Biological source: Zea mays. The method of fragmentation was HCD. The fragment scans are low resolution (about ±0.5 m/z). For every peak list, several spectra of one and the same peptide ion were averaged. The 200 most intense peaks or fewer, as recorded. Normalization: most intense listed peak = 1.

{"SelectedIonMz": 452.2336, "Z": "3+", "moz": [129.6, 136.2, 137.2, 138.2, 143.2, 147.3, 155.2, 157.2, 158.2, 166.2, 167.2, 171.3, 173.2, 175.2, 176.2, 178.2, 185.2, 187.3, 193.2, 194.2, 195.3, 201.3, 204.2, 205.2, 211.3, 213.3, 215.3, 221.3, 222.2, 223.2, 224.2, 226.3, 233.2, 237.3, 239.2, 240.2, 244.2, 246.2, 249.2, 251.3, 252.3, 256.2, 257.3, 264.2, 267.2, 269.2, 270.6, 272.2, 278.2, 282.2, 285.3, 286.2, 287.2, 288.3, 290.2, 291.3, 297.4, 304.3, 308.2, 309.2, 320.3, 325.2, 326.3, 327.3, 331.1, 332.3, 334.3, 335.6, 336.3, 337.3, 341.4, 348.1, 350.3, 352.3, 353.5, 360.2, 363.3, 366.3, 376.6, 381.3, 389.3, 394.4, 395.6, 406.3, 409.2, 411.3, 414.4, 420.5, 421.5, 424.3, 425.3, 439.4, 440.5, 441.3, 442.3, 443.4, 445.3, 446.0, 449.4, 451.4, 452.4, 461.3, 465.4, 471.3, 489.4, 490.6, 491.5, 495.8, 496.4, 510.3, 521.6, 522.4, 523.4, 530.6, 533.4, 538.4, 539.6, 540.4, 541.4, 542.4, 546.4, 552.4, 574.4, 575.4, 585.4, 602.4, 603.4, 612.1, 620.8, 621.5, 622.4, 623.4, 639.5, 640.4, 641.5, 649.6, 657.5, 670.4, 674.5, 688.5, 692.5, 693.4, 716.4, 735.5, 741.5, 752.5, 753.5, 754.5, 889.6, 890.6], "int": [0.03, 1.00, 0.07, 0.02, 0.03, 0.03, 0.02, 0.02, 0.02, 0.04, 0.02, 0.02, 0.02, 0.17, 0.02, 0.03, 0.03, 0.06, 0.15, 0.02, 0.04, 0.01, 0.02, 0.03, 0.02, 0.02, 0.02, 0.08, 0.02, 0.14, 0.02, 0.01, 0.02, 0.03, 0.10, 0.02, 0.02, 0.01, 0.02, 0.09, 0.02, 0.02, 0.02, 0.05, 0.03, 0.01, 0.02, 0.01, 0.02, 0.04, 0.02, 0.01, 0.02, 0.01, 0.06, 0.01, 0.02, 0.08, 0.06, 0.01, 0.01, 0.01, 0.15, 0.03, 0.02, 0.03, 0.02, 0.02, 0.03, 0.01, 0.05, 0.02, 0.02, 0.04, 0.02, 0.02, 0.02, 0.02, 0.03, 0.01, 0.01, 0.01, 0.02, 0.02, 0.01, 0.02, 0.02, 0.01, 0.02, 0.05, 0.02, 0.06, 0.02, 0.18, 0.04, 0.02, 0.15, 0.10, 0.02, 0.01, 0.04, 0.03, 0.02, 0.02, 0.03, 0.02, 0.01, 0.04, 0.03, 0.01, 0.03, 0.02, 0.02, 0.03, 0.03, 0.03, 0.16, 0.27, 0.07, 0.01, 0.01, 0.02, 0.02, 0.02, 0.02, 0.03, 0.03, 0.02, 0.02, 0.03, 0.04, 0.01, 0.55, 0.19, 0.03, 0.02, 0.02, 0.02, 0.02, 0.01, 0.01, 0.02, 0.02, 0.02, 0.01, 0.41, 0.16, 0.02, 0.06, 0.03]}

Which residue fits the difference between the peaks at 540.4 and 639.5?
Taking the difference yields 99.1, in agreement with valine (V), residue mass 99.1.

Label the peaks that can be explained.
175.2 -> y1 +R; 304.3 -> y2 +E; 441.3 -> y3 +H; 221.3 -> y3²⁺; 540.4 -> y4 +V; 639.5 -> y5 +V; 752.5 -> y6 +I; 889.6 -> y7 +H; 445.3 -> y7²⁺; 495.8 -> y8²⁺ +T; 539.6 -> y9²⁺ +S; 278.2 -> b3 +GGY; 716.4 -> b7; 424.3 -> y3-NH3; 622.4 -> y5-NH3; 136.2 -> immonium Y; 425.3 -> y3-NH3+i; 442.3 -> y3+i; 541.4 -> y4+i; 623.4 -> y5-NH3+i; 640.4 -> y5+i; 753.5 -> y6+i; 890.6 -> y7+i

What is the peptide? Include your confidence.
GGYSTHIVVHER, high, 99%